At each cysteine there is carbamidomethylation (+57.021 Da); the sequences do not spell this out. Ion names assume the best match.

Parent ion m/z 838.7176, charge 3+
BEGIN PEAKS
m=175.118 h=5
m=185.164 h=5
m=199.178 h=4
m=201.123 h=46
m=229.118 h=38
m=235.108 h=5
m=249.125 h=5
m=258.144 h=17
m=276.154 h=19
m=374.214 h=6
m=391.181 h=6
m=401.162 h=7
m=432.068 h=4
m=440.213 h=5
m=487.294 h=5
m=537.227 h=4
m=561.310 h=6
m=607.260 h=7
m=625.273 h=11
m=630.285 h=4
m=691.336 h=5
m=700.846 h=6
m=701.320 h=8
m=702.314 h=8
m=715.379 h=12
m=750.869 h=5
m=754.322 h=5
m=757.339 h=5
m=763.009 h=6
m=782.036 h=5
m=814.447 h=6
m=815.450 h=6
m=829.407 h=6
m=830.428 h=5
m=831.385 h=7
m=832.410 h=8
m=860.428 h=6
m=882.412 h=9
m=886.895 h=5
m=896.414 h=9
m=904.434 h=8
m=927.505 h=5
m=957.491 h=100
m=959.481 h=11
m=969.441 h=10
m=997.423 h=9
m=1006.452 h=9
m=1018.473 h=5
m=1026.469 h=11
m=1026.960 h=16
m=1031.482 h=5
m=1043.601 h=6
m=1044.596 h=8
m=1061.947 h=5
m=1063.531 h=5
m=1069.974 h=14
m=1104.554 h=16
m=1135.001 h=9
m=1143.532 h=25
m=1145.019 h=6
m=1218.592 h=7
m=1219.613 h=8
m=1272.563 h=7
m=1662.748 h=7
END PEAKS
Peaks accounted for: 276.15 y2 +EK | 391.18 y3 +D | 625.27 y5 +SF | 754.32 y6 +E | 882.41 y7 +K | 997.42 y8 +D | 1272.56 y10 +QF | 700.85 y11^2 +K | 831.39 y13^2 +FN | 969.44 y15^2 +FE | 1026.47 y16^2 +N | 1069.97 y17^2 +S | 1143.53 y18^2 +F | 229.12 b2 +VE | 258.14 y2-18 | 607.26 y5-18 | 886.90 y14-18^2 | 1135.00 y18-17^2 | 201.12 a2
Candidate sequences:
1. VEFSNFEFNKQFDKESFDEK [0.99]
Modified residues: none
Formula: C115H160N26O38
Calculated mass: 2513.1387 Da
Matched intensity: 40%
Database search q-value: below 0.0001
Observed mass: 2513.131 Da
Order not fixed by the main ion series: V1-E2, F6-E7, F8-N9, Q11-F12, S16-F17, E19-K20

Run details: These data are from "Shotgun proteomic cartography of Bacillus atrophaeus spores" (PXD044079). In terms of species, the sample is from Bacillus atrophaeus ATCC 9372. Sample details: strain: ATCC 9372; material: spores; extract: SDS-PAGE single band, trypsin digest. Proteins were digested with trypsin. Tandem mass spectra were obtained on Q Exactive HF.